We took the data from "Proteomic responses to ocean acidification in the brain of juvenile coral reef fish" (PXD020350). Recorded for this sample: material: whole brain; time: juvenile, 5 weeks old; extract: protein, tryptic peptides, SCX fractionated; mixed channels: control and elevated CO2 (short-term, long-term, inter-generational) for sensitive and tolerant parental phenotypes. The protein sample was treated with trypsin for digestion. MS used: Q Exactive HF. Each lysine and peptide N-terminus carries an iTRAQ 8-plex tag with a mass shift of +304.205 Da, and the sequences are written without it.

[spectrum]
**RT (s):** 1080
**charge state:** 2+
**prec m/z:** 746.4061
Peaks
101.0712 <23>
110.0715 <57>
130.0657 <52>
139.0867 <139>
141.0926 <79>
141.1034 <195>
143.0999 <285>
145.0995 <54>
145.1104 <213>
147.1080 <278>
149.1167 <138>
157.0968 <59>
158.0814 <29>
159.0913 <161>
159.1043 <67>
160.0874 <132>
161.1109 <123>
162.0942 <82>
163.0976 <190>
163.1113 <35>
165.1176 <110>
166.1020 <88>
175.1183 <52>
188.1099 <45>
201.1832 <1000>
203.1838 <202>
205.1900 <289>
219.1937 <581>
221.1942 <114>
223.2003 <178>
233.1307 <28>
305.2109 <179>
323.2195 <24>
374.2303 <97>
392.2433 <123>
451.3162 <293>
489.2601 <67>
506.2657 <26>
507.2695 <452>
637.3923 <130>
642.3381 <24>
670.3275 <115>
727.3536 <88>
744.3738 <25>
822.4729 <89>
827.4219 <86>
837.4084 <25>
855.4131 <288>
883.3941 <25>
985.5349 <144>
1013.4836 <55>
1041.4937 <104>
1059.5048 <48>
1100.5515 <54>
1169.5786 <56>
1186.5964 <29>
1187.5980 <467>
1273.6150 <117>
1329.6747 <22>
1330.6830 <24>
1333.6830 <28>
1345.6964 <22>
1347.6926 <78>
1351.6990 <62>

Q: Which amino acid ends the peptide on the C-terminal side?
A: It is lysine (K).

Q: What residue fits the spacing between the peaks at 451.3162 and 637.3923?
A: Observed difference: 186.0761. Matching residue: tryptophan (W). Residue mass: 186.0793.

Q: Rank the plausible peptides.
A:
1) SDYGQWK: 99%

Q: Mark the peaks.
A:
507.27	b2
451.32	y1
855.41	b5
305.21	tag ion
159.09	W immonium
985.53	y5
637.39	y2
392.24	b1
670.33	b3
1041.49	b6
822.47	y4
727.35	b4
827.42	a5
489.26	b2-H2O
1100.55	y6
837.41	b5-H2O
642.34	a3
101.07	Q immonium